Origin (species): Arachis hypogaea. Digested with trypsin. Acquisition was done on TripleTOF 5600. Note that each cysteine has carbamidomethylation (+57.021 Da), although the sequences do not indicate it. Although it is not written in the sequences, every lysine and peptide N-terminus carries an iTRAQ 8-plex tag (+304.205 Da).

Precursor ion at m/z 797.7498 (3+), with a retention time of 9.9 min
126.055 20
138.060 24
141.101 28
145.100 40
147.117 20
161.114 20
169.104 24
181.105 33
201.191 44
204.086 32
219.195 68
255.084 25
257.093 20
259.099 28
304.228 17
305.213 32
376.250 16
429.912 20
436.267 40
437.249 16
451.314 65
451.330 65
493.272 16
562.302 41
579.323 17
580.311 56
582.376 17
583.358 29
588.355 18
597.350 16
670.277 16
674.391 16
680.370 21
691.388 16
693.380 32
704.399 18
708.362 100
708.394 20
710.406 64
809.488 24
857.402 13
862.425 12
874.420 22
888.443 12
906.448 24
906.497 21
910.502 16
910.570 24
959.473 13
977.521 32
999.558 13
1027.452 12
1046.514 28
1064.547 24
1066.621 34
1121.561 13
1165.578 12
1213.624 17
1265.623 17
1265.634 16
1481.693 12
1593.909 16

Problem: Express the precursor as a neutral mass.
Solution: That works out to 2390.228 Da: (m/z − 1.00728) × 3.

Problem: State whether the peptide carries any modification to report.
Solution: Nope.

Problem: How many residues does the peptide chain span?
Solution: It contains 17 residues.

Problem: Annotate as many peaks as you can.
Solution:
y1 451.31
y3 710.41
y4 809.49
y8 1213.62
b2 493.27
b3 580.31
b4 708.36
b6 906.45
b7 977.52
b8 1064.55
b10 1265.62
b12 1481.69
y3-NH3 693.38
b3-H2O 562.30
b6-H2O 888.44
b7-H2O 959.47
b8-H2O 1046.51
a4 680.37
cleaved tag 305.21

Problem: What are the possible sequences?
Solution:
1. MGSQPTASNSSETVQMK, 99%

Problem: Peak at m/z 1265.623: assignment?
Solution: m/z 1265.623 corresponds to b10, i.e. the first 10 residues (MGSQPTASNS), charge 1+.

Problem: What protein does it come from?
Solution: Ras-related protein (Ahy_A04g021264, A0A445DJU2), residues 210 to 226; the same sequence is also encoded elsewhere (other genes: 1).

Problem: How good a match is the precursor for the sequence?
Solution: The error is +10.2 ppm relative to the theoretical m/z of 797.7416.

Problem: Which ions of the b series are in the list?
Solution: b2, b3, b4, b6, b7, b8, b10 and b12.